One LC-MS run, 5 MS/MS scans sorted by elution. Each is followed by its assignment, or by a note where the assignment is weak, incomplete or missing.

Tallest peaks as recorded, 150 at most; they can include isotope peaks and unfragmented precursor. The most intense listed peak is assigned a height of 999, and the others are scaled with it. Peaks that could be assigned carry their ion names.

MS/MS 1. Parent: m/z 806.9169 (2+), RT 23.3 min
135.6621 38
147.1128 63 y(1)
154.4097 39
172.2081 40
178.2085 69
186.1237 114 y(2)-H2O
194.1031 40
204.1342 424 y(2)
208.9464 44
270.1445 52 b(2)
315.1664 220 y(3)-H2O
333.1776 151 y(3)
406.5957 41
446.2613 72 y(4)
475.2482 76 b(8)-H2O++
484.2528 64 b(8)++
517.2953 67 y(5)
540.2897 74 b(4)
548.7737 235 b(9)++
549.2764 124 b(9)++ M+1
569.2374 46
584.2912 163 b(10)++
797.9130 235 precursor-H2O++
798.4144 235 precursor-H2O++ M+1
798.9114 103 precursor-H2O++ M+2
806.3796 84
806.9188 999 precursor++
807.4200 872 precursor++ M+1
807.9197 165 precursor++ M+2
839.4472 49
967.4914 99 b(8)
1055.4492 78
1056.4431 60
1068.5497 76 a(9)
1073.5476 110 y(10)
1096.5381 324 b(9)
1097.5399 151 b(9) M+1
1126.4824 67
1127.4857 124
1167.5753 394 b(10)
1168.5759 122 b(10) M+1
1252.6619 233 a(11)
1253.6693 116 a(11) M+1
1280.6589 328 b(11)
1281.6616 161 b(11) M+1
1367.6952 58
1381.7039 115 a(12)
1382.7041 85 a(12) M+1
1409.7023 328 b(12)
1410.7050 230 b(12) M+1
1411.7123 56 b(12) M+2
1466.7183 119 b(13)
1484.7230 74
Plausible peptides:
- (+42.01)-VQNRPTTQEALEGK [fair]

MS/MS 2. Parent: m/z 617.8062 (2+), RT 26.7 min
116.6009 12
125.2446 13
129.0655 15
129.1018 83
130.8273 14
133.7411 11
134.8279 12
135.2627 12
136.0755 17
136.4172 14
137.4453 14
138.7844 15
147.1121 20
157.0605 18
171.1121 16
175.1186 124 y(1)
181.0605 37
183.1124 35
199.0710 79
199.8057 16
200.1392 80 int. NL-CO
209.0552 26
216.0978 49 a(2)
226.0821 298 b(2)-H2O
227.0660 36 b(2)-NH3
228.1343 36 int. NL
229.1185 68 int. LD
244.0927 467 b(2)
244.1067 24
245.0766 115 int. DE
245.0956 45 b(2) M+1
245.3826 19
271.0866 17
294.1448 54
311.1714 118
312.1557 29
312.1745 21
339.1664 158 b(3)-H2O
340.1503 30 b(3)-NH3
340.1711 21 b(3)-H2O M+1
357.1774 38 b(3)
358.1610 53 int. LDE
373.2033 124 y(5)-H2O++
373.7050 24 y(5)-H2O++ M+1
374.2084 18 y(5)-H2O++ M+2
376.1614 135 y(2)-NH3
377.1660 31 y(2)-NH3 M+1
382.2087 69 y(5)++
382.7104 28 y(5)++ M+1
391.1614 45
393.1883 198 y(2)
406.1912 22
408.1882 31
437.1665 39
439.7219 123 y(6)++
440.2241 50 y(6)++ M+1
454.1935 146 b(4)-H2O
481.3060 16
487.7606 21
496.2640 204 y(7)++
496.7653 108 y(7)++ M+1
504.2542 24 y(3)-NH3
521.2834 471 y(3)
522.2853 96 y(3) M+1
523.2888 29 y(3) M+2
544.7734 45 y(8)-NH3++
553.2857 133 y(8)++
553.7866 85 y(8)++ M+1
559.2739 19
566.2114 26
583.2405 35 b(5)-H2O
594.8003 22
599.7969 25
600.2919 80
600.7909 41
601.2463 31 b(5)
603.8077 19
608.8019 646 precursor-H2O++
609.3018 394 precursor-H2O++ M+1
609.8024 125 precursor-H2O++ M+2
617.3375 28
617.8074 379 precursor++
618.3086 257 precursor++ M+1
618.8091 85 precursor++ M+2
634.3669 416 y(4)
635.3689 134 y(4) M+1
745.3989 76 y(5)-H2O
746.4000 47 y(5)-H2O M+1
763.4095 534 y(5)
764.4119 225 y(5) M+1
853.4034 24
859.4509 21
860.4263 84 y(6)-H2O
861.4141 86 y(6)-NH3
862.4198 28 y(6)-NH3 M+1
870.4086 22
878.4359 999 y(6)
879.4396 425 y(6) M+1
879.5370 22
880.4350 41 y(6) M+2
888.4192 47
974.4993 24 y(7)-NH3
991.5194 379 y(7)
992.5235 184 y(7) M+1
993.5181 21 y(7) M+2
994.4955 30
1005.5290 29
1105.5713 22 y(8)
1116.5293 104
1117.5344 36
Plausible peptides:
- ENLDEIKW(+31.99)R [good]

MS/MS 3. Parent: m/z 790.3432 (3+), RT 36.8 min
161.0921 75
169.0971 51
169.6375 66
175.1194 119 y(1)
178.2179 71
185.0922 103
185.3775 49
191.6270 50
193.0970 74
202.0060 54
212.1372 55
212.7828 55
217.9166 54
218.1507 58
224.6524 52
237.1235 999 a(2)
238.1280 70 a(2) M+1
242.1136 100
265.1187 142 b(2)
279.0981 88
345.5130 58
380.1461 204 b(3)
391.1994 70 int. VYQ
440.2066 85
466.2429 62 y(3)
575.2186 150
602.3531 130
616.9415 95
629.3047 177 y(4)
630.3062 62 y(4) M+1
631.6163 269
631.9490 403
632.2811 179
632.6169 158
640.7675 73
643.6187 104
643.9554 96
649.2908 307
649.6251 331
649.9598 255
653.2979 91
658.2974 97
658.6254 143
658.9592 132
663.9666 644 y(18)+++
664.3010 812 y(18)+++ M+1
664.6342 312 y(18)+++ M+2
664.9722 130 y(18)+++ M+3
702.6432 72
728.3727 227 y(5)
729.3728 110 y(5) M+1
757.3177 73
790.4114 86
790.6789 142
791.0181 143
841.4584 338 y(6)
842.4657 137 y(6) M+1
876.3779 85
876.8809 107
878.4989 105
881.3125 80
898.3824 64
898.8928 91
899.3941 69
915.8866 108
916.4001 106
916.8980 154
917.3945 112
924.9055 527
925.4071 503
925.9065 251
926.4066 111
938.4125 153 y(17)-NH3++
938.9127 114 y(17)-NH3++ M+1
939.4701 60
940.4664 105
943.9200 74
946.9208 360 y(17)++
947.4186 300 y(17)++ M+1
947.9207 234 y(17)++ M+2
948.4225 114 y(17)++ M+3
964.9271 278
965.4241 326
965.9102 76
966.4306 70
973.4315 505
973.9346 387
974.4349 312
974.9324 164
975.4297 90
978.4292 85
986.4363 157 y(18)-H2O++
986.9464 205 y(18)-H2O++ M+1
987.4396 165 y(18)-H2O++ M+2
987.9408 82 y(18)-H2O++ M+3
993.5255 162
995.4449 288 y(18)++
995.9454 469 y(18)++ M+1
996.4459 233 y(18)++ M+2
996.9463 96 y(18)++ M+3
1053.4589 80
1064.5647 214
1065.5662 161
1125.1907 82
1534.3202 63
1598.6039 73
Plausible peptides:
- TYDPPAMAANGTANDIVYQYR with a calcium ion in place of two protons (+37.947 Da) (unlocalised) [tentative]

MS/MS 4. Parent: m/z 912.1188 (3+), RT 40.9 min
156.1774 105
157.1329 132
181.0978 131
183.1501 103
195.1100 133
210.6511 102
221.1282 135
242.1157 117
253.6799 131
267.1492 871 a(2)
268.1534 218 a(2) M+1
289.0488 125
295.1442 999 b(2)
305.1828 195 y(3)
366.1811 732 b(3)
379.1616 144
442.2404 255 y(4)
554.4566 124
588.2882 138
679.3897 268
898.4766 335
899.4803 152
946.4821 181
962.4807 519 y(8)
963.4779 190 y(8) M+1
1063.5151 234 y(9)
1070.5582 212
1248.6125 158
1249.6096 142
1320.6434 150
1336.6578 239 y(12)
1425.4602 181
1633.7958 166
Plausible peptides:
- FFALEGTFTSPTVTTATPFM(+31.99)IHTGK [speculative]

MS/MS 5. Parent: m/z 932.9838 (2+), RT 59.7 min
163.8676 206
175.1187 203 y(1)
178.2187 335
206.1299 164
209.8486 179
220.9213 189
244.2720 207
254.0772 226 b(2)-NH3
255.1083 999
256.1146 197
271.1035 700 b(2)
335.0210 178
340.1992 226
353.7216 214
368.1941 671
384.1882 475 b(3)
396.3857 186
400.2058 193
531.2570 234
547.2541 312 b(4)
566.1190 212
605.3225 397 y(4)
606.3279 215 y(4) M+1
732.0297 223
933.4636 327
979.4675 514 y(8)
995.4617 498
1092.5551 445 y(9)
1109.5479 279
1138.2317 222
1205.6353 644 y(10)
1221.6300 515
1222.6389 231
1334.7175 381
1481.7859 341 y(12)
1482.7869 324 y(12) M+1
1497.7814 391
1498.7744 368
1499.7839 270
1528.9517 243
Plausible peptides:
- (+42.01)-NNIYLLLTTGDWMLR [good]

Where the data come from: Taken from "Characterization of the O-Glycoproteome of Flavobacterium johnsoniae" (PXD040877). Sample: Flavobacterium johnsoniae UW101. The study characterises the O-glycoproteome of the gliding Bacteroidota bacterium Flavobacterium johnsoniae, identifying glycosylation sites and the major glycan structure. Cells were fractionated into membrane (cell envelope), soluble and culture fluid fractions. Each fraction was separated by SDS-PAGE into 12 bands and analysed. The sample: strain: UW101; extract: SDS-PAGE gel bands, trypsin digest. Enzyme used for proteolysis: trypsin. Acquired on Orbitrap Fusion Lumos.